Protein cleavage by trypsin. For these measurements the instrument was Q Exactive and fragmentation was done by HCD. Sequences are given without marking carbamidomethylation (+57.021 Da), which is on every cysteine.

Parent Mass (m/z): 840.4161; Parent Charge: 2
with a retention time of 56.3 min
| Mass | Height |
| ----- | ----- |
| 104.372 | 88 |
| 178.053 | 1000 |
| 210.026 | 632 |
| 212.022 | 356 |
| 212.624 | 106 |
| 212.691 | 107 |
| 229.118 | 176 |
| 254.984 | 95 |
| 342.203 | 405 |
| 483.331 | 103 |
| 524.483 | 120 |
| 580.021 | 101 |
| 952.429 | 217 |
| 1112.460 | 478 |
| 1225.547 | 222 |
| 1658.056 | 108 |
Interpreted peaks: {"952.429": "y(8)", "1112.460": "y(9) +C", "1225.547": "y(10) +I", "229.118": "b(2) +ID", "342.203": "b(3) +L"}
Leading candidate: IDLLICCGDFQAVR (confidence 90%)
Elemental formula: C72H118N20O22S2 | Calculated monoisotopic mass: 1678.8171 Da | Error: +0.3 ppm | Matched intensity: 35% | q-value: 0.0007 | Observed mass: 1678.818 Da | Residues whose order the peaks leave open: I1-D2, C7-R14